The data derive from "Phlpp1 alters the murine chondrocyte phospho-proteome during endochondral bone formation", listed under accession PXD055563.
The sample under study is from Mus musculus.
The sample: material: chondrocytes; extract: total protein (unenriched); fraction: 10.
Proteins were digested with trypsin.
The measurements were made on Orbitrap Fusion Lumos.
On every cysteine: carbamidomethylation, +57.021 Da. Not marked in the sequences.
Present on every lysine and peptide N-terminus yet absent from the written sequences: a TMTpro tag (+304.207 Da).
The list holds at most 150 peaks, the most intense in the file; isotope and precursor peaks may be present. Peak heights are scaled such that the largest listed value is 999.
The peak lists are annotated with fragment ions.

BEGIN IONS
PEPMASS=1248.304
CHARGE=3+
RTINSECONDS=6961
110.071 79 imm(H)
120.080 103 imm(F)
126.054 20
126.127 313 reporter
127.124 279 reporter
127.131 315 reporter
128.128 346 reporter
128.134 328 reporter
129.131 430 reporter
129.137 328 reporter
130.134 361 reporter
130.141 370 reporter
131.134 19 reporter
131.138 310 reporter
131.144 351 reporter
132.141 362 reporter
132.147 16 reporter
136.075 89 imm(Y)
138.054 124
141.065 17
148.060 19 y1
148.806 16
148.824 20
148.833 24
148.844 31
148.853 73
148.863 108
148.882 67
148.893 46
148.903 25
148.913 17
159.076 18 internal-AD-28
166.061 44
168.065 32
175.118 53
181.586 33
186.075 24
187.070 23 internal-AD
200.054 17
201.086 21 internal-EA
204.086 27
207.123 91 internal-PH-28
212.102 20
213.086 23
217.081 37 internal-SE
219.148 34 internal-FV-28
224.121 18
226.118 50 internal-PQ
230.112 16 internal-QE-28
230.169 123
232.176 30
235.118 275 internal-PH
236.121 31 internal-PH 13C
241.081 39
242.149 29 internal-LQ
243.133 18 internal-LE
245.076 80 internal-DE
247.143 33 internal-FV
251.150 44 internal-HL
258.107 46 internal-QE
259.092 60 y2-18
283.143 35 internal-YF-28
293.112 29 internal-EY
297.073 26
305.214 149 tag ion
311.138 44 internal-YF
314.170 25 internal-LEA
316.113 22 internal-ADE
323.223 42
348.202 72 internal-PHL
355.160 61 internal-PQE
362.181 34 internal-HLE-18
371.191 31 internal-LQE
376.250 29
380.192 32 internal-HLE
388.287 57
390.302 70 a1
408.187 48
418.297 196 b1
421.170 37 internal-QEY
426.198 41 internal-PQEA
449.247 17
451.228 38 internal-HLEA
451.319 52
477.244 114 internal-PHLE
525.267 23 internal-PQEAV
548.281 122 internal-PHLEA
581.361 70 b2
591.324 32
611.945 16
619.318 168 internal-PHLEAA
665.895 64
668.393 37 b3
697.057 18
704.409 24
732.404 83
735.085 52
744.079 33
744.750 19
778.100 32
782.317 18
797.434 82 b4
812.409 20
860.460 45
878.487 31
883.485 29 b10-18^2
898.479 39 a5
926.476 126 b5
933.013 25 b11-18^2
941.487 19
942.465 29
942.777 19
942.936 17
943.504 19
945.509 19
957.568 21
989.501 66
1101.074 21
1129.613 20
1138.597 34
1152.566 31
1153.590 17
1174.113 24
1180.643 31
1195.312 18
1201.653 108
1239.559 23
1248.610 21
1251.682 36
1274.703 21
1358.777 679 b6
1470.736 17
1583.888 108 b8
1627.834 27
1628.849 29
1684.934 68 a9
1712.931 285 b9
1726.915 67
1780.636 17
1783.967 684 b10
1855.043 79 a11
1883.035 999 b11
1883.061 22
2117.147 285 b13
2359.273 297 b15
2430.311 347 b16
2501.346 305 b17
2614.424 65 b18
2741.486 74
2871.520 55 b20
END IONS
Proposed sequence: LYSEEKPQEAVPHLEAALQEYFVADEE
Match probability: 0.99
PTMs: only the fixed ones
Share of listed intensity explained: 81%
Bonds covered: 17 of 26
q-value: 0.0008
Protein's organism: Mus musculus
Neutral mass: 3741.890 Da
Specificity: one end was not made by the enzyme
Residues whose order the peaks leave open: P7-Q8, P12-H13, L14-E15, Q19-E20, Y21-E26